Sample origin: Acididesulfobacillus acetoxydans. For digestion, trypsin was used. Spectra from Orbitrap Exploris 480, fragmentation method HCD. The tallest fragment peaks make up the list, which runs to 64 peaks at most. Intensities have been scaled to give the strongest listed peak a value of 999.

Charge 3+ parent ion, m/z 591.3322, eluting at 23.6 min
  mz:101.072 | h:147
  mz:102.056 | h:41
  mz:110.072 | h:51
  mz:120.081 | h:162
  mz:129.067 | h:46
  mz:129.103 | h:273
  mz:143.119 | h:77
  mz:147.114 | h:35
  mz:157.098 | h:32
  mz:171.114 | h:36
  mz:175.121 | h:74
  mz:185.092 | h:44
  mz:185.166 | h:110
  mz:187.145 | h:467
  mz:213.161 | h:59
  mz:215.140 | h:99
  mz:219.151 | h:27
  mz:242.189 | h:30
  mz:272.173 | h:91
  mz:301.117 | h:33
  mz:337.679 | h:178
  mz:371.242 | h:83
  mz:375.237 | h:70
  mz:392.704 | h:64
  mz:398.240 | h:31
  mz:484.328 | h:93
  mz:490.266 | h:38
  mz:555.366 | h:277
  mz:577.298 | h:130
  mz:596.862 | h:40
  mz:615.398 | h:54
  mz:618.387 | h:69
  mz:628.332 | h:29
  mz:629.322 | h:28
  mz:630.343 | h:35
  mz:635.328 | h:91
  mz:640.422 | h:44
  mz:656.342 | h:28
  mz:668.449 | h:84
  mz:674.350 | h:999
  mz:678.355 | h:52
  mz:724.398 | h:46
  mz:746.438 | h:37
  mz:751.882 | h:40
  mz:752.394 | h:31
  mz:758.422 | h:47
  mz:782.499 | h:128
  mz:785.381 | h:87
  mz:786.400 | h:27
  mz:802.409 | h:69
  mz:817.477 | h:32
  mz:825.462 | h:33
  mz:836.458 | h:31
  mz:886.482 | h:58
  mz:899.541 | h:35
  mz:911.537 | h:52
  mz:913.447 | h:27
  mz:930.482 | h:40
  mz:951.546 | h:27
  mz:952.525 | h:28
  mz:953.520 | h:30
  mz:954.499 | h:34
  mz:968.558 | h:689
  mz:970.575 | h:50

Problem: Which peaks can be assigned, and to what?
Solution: y1 175.121, y3 375.237, y4 490.266, y5 577.298, y6 674.350, y6²⁺ 337.679, y7 802.409, b2 213.161, b5 640.422, b6²⁺ 371.242, b8 899.541, b9 970.575, y6-H2O 656.342, y7-NH3 785.381, y7-H2O²⁺ 392.704, y9-NH3 913.447, a2 185.166, imm(Q) 101.072

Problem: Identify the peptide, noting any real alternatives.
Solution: VLKWLTTGAQPSDTVR (confident, 99%)
Likely co-fragmented peptide: RIEPLDTEAMAQIRK (3+, m/z 590.99): y1 147.114, y5 615.398, b6 724.398, y6 746.438, y7 817.477, b8 954.499